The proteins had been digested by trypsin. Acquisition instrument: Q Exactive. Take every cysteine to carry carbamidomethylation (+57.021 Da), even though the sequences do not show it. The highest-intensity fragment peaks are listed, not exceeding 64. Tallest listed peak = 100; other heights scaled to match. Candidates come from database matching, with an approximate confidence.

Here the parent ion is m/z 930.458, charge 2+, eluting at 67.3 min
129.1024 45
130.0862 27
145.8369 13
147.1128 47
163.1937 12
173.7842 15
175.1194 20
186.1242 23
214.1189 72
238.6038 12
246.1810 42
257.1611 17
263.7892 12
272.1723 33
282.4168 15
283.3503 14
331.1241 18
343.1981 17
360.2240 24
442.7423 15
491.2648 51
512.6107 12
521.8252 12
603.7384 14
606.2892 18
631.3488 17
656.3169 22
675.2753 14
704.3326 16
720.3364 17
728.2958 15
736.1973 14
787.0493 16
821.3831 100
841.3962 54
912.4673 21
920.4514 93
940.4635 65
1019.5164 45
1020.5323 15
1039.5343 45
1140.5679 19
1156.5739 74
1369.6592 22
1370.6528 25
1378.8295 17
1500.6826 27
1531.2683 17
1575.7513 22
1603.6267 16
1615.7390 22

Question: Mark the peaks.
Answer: {"147.1128": "y1 +K", "246.1810": "y2 +V", "360.2240": "y3 +N", "491.2648": "y4 +M", "606.2892": "y5 +D", "720.3364": "y6 +N", "821.3831": "y7 +T", "920.4514": "y8 +V", "1019.5164": "y9 +V", "1156.5739": "y10 +H", "1575.7513": "y14", "214.1189": "b3 +GGV", "704.3326": "b8", "841.3962": "b9 +H", "940.4635": "b10 +V", "1039.5343": "b11 +V", "1140.5679": "b12 +T", "1369.6592": "b14 +ND", "1500.6826": "b15 +M", "129.1024": "y1-H2O", "130.0862": "y1-NH3", "343.1981": "y3-NH3", "186.1242": "a3", "912.4673": "a10", "331.1241": "internal TND", "1370.6528": "b14 isotope"}

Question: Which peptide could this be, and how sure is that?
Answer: GGVASGFQHVVTNDMNVK, probability 0.99